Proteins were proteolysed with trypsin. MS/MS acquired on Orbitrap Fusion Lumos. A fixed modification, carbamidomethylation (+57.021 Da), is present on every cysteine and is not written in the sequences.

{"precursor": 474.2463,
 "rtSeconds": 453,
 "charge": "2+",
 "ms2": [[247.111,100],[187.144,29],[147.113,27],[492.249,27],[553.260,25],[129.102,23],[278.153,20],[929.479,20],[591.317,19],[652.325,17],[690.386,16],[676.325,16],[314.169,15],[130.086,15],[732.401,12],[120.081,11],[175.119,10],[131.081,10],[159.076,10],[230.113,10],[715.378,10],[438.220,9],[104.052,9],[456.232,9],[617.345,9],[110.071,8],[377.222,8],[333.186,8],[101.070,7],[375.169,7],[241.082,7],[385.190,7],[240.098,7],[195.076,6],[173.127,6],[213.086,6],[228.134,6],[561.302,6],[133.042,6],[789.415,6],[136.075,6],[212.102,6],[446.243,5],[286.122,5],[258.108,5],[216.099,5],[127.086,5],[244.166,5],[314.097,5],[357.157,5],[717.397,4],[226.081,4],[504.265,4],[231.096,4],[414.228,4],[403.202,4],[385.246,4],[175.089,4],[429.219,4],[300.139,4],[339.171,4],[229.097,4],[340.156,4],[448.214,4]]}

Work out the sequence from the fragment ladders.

Since the precursor at m/z 474.2463 has charge 2+, its neutral mass is 946.478 Da.

y series, read from the C-terminus, starting from water plus a proton (19.018):
y1 147.113: +128.095 = K
y2 278.153: +131.040 = M
y3 377.222: +99.069 = V
y4 492.249: +115.027 = D
y5 591.317: +99.068 = V
y6 690.386: +99.069 = V
What is left from the last y ion to MH+: 257.10 = possibly A + W, or C(+57.02) + P, or E + Q

What the steps support is {257.10}VVDVMK; they leave the rest open.

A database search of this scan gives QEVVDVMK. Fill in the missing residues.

The gap of 257.10 is QE, calculated 257.101.
Whole peptide: calculated 946.479 Da, measured 946.478.

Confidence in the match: almost certain, 99%
Assignments:
mz,ion
147.113,y1
278.153,y2
377.222,y3
492.249,y4
591.317,y5
690.386,y6
258.108,b2
129.102,y1-H2O
130.086,y1-NH3
240.098,b2-H2O
241.082,b2-NH3
339.171,b3-H2O
553.260,b5-H2O
652.325,b6-H2O
101.070,a1
230.113,a2
314.169,VVD internal
104.052,imm(M)